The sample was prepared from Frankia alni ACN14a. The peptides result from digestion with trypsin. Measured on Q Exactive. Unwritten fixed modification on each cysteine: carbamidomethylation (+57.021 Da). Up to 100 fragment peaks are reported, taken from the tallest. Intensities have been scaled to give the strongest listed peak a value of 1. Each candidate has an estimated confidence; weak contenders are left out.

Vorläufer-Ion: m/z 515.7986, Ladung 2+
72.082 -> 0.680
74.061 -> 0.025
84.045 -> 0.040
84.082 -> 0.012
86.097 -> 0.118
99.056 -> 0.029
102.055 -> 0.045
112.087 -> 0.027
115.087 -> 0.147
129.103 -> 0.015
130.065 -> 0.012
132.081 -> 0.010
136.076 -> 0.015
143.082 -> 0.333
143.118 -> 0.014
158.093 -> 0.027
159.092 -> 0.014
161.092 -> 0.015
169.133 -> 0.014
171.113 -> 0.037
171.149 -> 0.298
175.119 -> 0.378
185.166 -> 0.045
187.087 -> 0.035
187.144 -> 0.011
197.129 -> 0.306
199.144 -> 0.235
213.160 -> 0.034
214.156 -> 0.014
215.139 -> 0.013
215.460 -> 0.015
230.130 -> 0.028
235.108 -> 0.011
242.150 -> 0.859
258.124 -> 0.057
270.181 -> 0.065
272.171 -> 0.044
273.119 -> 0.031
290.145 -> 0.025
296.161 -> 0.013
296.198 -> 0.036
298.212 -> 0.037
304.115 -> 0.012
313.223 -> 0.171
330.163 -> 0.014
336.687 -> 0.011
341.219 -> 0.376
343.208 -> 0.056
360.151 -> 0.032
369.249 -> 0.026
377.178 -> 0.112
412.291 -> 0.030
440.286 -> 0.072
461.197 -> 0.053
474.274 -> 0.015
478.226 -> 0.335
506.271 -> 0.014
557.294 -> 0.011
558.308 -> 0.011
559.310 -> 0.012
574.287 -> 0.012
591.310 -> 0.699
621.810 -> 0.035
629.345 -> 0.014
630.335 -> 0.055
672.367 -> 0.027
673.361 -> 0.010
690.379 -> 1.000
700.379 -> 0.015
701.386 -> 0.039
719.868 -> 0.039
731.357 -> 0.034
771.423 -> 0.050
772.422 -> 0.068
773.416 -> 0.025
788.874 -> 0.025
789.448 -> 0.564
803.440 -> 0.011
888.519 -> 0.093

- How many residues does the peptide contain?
  It has 10 residues.

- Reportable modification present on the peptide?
  No, there is none to report.

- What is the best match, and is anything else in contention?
  - AAVVVITSDR | 0.99

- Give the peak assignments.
  immonium V = 72.082 | immonium T = 74.061 | immonium L/I = 86.097 | immonium R-NH3 = 112.087 | a(2) = 115.087 | b(2) = 143.082 | int AV-CO = 143.118 | y(1)-NH3 = 158.093 | int AV = 171.113 | int VV-CO = 171.149 | y(1) = 175.119 | int VI-CO = 185.166 | int IT-CO = 187.144 | int IT-H2O = 197.129 | int VV = 199.144 | int VI = 213.160 | a(3) = 214.156 | int IT = 215.139 | b(3) = 242.150 | int AVV = 270.181 | y(2)-NH3 = 273.119 | y(2) = 290.145 | y(5)^2 = 296.161 | int VVV = 298.212 | int TSD = 304.115 | a(4) = 313.223 | y(6)-H2O^2 = 336.687 | b(4) = 341.219 | y(3)-NH3 = 360.151 | int AVVV = 369.249 | y(3) = 377.178 | a(5) = 412.291 | b(5) = 440.286 | y(4)-NH3 = 461.197 | y(4) = 478.226 | y(5)-NH3 = 574.287 | y(5) = 591.310 | y(6)-H2O = 672.367 | y(6) = 690.379 | y(7)-NH3 = 772.422 | y(7) = 789.448 | y(8) = 888.519

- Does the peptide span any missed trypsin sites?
  None.

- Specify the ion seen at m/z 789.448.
  You are looking at y(7) at m/z 789.448, which corresponds to the last 7 residues (VVITSDR), charge 1+.

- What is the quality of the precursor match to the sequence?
  The calculated m/z comes out at 515.7982, for an error of +0.8 ppm.